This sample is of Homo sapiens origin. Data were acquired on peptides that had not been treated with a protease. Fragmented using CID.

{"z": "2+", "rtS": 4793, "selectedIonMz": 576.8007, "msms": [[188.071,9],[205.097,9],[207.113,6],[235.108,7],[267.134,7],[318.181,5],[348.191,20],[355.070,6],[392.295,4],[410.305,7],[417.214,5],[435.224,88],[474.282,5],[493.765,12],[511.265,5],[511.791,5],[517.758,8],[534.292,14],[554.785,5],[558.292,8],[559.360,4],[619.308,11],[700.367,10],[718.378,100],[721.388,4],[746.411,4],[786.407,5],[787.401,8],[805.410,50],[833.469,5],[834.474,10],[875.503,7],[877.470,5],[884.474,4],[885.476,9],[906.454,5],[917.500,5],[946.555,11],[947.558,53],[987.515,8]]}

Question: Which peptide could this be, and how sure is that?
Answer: SFIPSSVPATF
P(correct): 99%

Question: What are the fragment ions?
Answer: 207.113 [a2]; 235.108 [b2]; 267.134 [y2]; 348.191 [b3]; 417.214 [y4-H2O]; 435.224 [y4]; 534.292 [y5]; 619.308 [b6]; 700.367 [b7-H2O]; 718.378 [b7]; 787.401 [y8-H2O]; 805.410 [y8]; 987.515 [b10]